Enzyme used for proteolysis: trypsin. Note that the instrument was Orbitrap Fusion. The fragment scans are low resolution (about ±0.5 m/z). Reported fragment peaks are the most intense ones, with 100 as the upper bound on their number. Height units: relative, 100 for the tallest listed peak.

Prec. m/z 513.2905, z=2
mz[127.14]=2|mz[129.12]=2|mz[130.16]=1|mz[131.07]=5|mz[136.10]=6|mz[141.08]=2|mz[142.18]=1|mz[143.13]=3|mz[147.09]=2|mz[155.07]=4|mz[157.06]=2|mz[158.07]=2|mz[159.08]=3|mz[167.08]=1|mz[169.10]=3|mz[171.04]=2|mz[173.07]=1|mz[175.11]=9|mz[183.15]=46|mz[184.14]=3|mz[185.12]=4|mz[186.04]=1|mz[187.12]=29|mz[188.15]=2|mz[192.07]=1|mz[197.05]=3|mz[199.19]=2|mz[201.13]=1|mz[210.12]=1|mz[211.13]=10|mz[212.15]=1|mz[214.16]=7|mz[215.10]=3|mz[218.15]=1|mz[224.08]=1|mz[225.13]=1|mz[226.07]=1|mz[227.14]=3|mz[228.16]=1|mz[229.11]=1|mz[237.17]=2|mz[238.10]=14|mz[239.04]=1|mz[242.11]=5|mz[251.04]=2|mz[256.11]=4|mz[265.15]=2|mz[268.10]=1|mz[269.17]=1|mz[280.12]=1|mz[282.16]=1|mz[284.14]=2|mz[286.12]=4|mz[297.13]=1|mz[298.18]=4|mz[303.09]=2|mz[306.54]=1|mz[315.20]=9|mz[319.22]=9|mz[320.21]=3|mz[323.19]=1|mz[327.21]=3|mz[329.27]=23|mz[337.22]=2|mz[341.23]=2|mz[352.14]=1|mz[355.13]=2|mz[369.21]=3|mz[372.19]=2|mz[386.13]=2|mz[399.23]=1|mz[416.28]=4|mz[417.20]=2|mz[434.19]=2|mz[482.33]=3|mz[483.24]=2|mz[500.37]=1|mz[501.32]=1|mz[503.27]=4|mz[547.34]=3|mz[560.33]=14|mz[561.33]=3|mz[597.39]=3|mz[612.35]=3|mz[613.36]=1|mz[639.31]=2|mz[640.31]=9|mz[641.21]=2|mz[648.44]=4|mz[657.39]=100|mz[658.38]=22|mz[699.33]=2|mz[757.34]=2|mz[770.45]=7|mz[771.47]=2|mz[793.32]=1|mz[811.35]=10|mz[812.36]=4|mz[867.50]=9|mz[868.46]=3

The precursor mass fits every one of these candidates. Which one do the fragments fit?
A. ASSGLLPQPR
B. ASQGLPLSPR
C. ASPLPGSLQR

C, ASPLPGSLQR.

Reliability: very high
Peaks accounted for: a2 = 131.07 | b2-H2O = 141.08 | y1-H2O = 157.06 | b2 = 159.08 | y1 = 175.11 | b3-H2O = 238.10 | b3 = 256.11 | y2-NH3 = 286.12 | y2 = 303.09 | y6²⁺ = 329.27 | b4 = 369.21 | y3 = 416.28 | y3 isotope = 417.20 | y4 = 503.27 | y5 = 560.33 | y5 isotope = 561.33 | y6-H2O = 639.31 | y6-NH3 = 640.31 | y6-NH3 isotope = 641.21 | y6 = 657.39 | y6 isotope = 658.38 | y7 = 770.45 | y7 isotope = 771.47 | y8 = 867.50 | y8 isotope = 868.46